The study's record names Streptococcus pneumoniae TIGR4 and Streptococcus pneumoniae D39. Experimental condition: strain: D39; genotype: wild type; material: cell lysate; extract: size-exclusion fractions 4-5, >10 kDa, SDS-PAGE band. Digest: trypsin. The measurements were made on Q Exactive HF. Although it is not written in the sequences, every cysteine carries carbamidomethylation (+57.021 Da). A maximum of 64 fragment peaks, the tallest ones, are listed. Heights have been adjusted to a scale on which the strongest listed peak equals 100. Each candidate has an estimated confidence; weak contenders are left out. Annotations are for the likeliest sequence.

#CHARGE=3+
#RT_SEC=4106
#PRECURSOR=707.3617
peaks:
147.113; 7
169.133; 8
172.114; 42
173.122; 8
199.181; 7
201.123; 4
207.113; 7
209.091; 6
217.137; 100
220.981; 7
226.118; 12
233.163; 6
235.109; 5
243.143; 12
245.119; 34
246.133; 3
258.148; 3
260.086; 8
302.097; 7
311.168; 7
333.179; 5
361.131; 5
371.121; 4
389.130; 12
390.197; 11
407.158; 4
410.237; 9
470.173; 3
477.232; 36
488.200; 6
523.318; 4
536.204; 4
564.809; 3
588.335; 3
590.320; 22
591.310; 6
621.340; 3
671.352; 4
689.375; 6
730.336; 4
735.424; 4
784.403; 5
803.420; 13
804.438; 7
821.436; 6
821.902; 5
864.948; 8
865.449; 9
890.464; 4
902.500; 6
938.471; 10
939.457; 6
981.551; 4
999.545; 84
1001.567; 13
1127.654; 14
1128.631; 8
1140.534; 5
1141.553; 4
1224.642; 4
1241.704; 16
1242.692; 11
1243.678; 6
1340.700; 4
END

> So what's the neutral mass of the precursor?
2119.063 Da. Working: subtract the proton mass 1.00728 from the m/z, then multiply by 3.

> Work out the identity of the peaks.
217.137 a2
999.545 y10
477.232 y5
590.320 y6
1241.704 y12
1127.654 y11
803.420 y8
389.130 internal-SGDE
390.197 y4
938.471 y18^2
865.449 y17^2 iso1
260.086 internal-SGD
864.948 y17^2
207.113 internal-FS-28
147.113 y1
302.097 internal-GDE
689.375 y7
902.500 y9
821.436 y16^2
333.179 y3
784.403 y15-17^2
235.109 internal-FS
981.551 y10-18
407.158 internal-FSGD
201.123 internal-LS
1224.642 y12-17
621.340 y12^2
258.148 y2-18

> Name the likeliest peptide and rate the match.
MLFSGDEVNKPVNVLSGGEK
Conf.: 99%
Next best: none

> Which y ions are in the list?
y1, y3, y4, y5, y6, y7, y8, y9, y10, y11, y12, y16, y17 and y18.

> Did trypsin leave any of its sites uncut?
None.

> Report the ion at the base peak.
The identity of the m/z 217.137 peak is a2: the first 2 residues (ML), charge 1+, minus CO.